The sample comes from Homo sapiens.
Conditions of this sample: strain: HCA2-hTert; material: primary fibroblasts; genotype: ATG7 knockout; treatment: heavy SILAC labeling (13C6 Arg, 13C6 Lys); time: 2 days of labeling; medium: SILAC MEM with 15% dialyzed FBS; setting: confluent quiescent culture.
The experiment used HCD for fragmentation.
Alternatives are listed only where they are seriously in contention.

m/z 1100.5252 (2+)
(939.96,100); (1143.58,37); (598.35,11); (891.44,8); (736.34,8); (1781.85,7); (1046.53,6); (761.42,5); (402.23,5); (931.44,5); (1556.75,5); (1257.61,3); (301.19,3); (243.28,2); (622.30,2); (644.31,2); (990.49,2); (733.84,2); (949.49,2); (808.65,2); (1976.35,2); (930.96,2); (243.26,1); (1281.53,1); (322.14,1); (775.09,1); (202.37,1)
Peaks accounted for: 939.96 y19(2+) | 1143.58 y11 | 598.35 y6 | 891.44 y18(2+) | 1781.85 y18 | 1046.53 y10 | 761.42 y7 | 402.23 y4 | 931.44 y19-NH3(2+) | 1556.75 y15 | 1257.61 y12 | 301.19 y3 | 644.31 b7 | 990.49 y20(2+) | 949.49 y9 | 930.96 y19-H2O(2+) | 322.14 b3
Peptide call: GYTPPGAGNQNPPGMYPVTGPK
Chance of being right: 99%
Elemental formula: C98H146N26O30S; Monoisotopic mass: 2199.0419 Da; Matched intensity: 90%; Cleavages seen: 12 of 21; Species: Homo sapiens